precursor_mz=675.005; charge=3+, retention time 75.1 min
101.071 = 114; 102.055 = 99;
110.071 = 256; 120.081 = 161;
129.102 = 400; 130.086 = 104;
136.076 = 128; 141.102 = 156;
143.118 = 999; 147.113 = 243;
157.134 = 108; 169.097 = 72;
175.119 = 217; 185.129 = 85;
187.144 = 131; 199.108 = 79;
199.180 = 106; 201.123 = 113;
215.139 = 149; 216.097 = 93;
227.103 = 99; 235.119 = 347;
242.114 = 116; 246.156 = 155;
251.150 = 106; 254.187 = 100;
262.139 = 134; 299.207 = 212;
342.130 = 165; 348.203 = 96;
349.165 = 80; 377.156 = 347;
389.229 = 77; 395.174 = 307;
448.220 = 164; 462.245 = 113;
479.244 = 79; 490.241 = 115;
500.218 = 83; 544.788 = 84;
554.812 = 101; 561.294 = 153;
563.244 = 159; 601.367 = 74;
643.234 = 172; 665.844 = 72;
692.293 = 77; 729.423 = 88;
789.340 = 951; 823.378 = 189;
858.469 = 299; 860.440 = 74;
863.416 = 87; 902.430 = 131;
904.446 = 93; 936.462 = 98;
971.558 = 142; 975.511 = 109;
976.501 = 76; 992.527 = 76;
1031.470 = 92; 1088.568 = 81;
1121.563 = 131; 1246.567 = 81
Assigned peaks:
147.113	y1
262.139	y2
448.220	y3
563.244	y4
692.293	y5
789.340	y6
395.174	y6^2
902.430	y7
1031.470	y8
1246.567	y10
299.207	b2
389.229	b6^2
992.527	b8
1121.563	b9
561.294	b9^2
129.102	y1-H2O
130.086	y1-NH3
216.097	y3-NH3^2
141.102	b2-H2O^2
975.511	b8-NH3
143.118	a1
199.108	internal PE-CO
227.103	internal PE
235.119	internal PH
251.150	internal HL
342.130	internal PED
348.203	internal PHL
479.244	internal PHLM
643.234	internal PEDWD
101.071	imm(Q)
102.055	imm(E)
110.071	imm(H)
Candidate sequences:
#1 [+57.0215]-IKPHLMSQELPEDWDK, 0.60
#2 IKPH[+57.0215]LMSQELPEDWDK, 0.05
#3 other, 0.35
The site of the modification is ambiguous.

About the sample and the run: Species listed for the study: Homo sapiens and Mus musculus. Digested with trypsin. Measured on Q Exactive (HCD).